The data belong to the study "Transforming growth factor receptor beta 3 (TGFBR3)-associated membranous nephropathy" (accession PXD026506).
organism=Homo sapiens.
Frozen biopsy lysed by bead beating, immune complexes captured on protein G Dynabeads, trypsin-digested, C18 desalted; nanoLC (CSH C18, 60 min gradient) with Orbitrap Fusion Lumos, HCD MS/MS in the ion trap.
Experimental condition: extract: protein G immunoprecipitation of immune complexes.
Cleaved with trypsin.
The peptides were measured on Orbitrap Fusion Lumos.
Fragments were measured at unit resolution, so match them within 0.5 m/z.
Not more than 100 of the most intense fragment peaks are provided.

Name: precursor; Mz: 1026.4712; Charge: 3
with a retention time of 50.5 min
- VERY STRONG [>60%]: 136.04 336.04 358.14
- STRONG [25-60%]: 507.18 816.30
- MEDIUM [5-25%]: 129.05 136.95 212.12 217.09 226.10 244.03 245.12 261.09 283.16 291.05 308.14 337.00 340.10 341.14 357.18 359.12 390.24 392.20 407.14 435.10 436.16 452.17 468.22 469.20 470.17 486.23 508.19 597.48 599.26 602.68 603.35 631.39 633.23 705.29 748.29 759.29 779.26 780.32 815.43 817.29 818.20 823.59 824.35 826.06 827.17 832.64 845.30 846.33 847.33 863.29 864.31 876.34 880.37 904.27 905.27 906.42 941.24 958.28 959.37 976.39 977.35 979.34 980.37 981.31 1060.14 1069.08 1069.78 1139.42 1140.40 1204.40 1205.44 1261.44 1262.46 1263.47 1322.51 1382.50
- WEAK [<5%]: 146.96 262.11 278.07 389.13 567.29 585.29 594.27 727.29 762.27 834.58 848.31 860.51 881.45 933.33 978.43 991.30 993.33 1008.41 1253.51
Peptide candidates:
- DGYVPFFDPTGTIYNEGPQYGC[Carbamidomethyl]IQPNK, probability 99%
Chemical formula: C140H197N33O44S | Calculated mass: 3076.3913 Da | Precursor error: +0.2 ppm | Intensity explained: 54% | Backbone bonds with an ion: 14 of 26 | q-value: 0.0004 | Precursor neutral mass: 3076.392 Da
Annotation: 129.05: y1-H2O | 136.04: Y immonium | 146.96: y1 | 261.09: y2 | 336.04: b3 | 340.10: y3-H2O or b6 2+ | 358.14: y3 | 359.12: y3 13C | 407.14: a4 | 435.10: b4 | 436.16: b4 13C | 468.22: y4-H2O | 469.20: y4-NH3 | 486.23: y4 | 599.26: y5 | 602.68: y10 2+ | 631.39: y11 2+ | 759.29: y6 | 816.30: y7 | 817.29: y7 13C | 979.34: y8 | 980.37: y8 13C | 1069.08: y19 2+ | 1139.42: b10 | 1140.40: b10 13C | 1204.40: y10 | 1205.44: y10 13C | 1261.44: y11 | 1262.46: y11 13C